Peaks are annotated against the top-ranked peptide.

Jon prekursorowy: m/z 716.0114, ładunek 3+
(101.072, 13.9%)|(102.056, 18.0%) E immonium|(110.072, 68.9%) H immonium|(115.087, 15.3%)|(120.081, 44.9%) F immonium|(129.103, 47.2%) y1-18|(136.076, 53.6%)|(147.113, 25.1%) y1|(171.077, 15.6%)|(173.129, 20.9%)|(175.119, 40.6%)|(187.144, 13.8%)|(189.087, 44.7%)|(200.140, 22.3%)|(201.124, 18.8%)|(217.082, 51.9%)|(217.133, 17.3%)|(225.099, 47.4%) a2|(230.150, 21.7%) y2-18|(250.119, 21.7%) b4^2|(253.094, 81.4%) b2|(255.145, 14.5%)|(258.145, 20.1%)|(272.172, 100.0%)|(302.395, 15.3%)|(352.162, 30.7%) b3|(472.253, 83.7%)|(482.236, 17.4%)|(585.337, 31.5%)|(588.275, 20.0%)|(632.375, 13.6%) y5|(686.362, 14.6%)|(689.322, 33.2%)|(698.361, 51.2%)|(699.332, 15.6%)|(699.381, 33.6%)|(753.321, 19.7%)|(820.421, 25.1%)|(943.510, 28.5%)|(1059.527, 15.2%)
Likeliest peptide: DHVFSSM(ox)VESELHAAK(gg)TK - good, 90%
Modified residues: oxidation on M7 and a diglycine remnant of ubiquitin on K16
Molecular formula: C91H144N26O32S
Mass error: -1.7 ppm
Intensity explained: 33%
Bonds covered: 5 of 17
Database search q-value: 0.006
Protein: Activating signal cointegrator 1 complex subunit 3 (ASCC3, Q8N3C0)
Precursor neutral mass: 2145.012 Da

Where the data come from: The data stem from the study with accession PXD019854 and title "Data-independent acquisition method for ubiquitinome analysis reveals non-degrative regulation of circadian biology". The sample analysed here came from Homo sapiens. Recorded for this sample: strain: U2OS; material: cells; treatment: MG132 (proteasome inhibitor); dose: 10 µM; time: 4 h; medium: DMEM with 10% fetal bovine serum; extract: diGly (K-ε-GG) antibody enrichment; fraction: pool P1. Proteolysis was carried out with trypsin. Spectra were recorded on Q Exactive using HCD fragmentation.